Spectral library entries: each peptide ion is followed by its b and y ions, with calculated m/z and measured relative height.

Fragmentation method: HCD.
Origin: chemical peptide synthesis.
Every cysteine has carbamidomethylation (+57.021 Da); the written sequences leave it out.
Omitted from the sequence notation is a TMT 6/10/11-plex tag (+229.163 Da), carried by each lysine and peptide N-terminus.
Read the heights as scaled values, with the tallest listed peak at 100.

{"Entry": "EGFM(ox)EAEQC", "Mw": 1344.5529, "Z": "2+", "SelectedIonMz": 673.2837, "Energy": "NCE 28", "data": [[1167.519, 44, "b8"], [1039.460, 100, "b7"], [910.418, 69, "b6"], [839.381, 76, "b5"], [710.338, 34, "b4"], [563.303, 31, "b3"], [436.150, 3, "y3"], [416.234, 4, "b2"], [359.213, 5, "b1"], [307.107, 41, "y2"], [179.048, 99, "y1"]]}

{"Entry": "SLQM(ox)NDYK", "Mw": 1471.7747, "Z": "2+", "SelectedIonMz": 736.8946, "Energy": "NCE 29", "data": [[1156.587, 7, "y7"], [1097.513, 6, "b7"], [1043.503, 9, "y6"], [934.450, 56, "b6"], [915.444, 9, "y5"], [819.423, 4, "b5"], [768.409, 11, "y4"], [654.366, 6, "y3"], [558.345, 19, "b3"], [539.339, 100, "y2"], [430.286, 17, "b2"], [376.276, 14, "y1"], [317.202, 17, "b1"]]}

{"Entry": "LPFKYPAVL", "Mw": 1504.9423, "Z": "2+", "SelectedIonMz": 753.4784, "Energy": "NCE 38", "data": [[1163.703, 45, "y8"], [1107.697, 4, "b5"], [1066.650, 3, "y7"], [944.633, 5, "b4"], [919.581, 6, "y6"], [687.931, 24, "b8^2"], [638.397, 59, "b7^2"], [602.878, 6, "b6^2"], [587.375, 4, "b3"], [582.355, 5, "y8^2"], [562.324, 4, "y5"], [554.352, 51, "b5^2"], [472.820, 25, "b4^2"], [440.307, 2, "b2"], [399.260, 8, "y4"], [343.254, 100, "b1"], [302.207, 1, "y3"], [231.170, 9, "y2"]]}

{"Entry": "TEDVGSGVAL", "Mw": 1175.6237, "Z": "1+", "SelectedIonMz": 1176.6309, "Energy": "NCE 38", "data": [[1045.536, 3, "b9"], [974.499, 7, "b8"], [875.431, 20, "b7"], [818.409, 10, "b6"], [731.377, 12, "b5"], [674.356, 13, "b4"], [575.287, 100, "b3"], [460.260, 16, "b2"], [331.218, 13, "b1"]]}

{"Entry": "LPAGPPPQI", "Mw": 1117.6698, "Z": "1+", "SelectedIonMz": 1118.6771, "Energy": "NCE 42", "data": [[665.418, 2, "b5"], [608.340, 1, "y6"], [568.366, 29, "b4"], [551.319, 10, "y5"], [511.344, 24, "b3"], [454.266, 67, "y4"], [440.307, 16, "b2"], [357.213, 34, "y3"], [343.254, 100, "b1"], [260.160, 6, "y2"]]}

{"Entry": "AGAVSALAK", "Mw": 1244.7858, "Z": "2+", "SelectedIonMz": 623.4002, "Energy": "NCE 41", "data": [[945.593, 28, "y8"], [870.525, 25, "b8"], [817.534, 22, "y6"], [799.488, 49, "b7"], [718.466, 56, "y5"], [686.403, 73, "b6"], [631.434, 27, "y4"], [615.366, 70, "b5"], [560.397, 34, "y3"], [528.334, 57, "b4"], [447.313, 58, "y2"], [429.266, 100, "b3"], [376.276, 83, "y1"], [358.229, 45, "b2"], [301.207, 46, "b1"]]}

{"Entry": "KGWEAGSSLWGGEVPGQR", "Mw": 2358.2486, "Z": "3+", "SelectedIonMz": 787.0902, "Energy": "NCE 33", "data": [[1400.692, 5, "y14"], [1374.778, 4, "b9"], [1329.655, 5, "y13"], [1272.633, 2, "y12"], [1261.694, 4, "b8"], [1185.601, 5, "y11"], [1174.662, 3, "b7"], [1098.569, 8, "y10"], [1093.076, 4, "b17^2"], [1087.630, 2, "b6"], [1030.609, 3, "b5"], [985.485, 45, "y9"], [959.571, 5, "b4"], [952.009, 13, "b14^2"], [902.475, 35, "b13^2"], [837.954, 12, "b12^2"], [830.529, 3, "b3"], [809.443, 18, "b11^2"], [799.406, 87, "y8"], [780.932, 26, "b10^2"], [742.384, 20, "y7"], [687.893, 76, "b9^2"], [685.363, 5, "y6"], [644.450, 2, "b2"], [631.351, 100, "b8^2"], [587.835, 46, "b7^2"], [587.428, 5, "b1"], [556.320, 31, "y5"], [544.319, 24, "b6^2"], [515.808, 27, "b5^2"], [493.246, 3, "y9^2"], [480.289, 48, "b4^2"], [457.252, 58, "y4"], [415.768, 12, "b3^2"], [360.199, 3, "y3"], [322.728, 4, "b2^2"], [303.178, 2, "y2"], [294.218, 3, "b1^2"], [175.119, 19, "y1"]]}

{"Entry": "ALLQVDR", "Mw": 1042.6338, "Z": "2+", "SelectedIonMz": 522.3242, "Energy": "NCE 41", "data": [[869.529, 12, "b6"], [754.502, 4, "b5"], [743.441, 9, "y6"], [655.434, 36, "b4"], [630.357, 8, "y5"], [527.375, 50, "b3"], [517.273, 5, "y4"], [414.291, 57, "b2"], [389.214, 4, "y3"], [301.207, 34, "b1"], [290.146, 5, "y2"], [175.119, 100, "y1"]]}

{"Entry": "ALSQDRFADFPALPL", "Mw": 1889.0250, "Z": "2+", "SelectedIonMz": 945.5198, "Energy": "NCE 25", "data": [[1661.885, 4, "b13"], [1380.711, 3, "b10"], [1233.642, 6, "b9"], [1146.631, 1, "y10"], [879.972, 3, "b14^2"], [831.446, 100, "b13^2"], [774.904, 29, "b12^2"], [744.409, 6, "b5"], [739.385, 4, "b11^2"], [690.859, 7, "b10^2"], [657.397, 6, "y6"], [617.325, 22, "b9^2"], [510.329, 6, "y5"], [414.291, 3, "b2"], [342.239, 4, "y3"], [301.207, 3, "b1"], [229.155, 51, "y2"]]}

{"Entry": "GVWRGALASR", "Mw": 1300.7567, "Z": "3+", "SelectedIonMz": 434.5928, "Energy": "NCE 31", "data": [[969.583, 2, "b7"], [856.499, 2, "b6"], [574.331, 100, "y6"], [572.339, 39, "b3"], [564.330, 31, "b9^2"], [520.814, 33, "b8^2"], [517.309, 11, "y5"], [508.293, 3, "y9^2"], [485.295, 20, "b7^2"], [458.759, 5, "y8^2"], [446.272, 21, "y4"], [428.753, 4, "b6^2"], [393.235, 6, "b5^2"], [386.260, 33, "b2"], [365.720, 4, "y7^2"], [364.724, 30, "b4^2"], [333.188, 21, "y3"], [287.192, 6, "b1"], [262.151, 5, "y2"], [223.640, 3, "y4^2"], [175.119, 37, "y1"]]}

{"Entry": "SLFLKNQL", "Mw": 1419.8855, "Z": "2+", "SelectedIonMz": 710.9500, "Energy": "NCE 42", "data": [[1104.698, 10, "y7"], [991.614, 14, "y6"], [844.545, 16, "y5"], [731.461, 34, "y4"], [690.439, 44, "b4"], [645.403, 10, "b7^2"], [581.373, 24, "b6^2"], [577.355, 100, "b3"], [524.352, 20, "b5^2"], [430.286, 79, "b2"], [374.203, 2, "y3"], [317.202, 83, "b1"]]}

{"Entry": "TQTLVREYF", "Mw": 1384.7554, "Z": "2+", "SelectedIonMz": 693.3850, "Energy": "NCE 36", "data": [[1055.552, 36, "y8"], [927.493, 20, "y7"], [826.446, 12, "y6"], [772.477, 49, "b5"], [713.362, 8, "y5"], [673.408, 100, "b4"], [614.293, 13, "y4"], [610.845, 20, "b8^2"], [560.324, 61, "b3"], [529.314, 36, "b7^2"], [464.793, 40, "b6^2"], [459.276, 22, "b2"], [331.218, 25, "b1"], [329.150, 12, "y2"], [166.086, 18, "y1"]]}

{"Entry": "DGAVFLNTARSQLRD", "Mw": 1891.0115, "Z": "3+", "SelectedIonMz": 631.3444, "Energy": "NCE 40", "data": [[946.506, 4, "y8"], [832.477, 15, "b6"], [801.944, 7, "b13^2"], [774.422, 28, "y6"], [745.907, 10, "y13^2"], [745.402, 9, "b12^2"], [719.393, 59, "b5"], [710.389, 3, "y12^2"], [681.372, 2, "b11^2"], [660.855, 4, "y11^2"], [637.856, 5, "b10^2"], [618.321, 17, "y5"], [587.320, 17, "y10^2"], [572.324, 100, "b4"], [531.289, 5, "y4"], [530.778, 2, "y9^2"], [473.757, 4, "y8^2"], [473.256, 54, "b3"], [423.233, 4, "y7^2"], [403.230, 5, "y3"], [402.219, 7, "b2"], [345.197, 14, "b1"], [290.146, 7, "y2"], [134.045, 2, "y1"]]}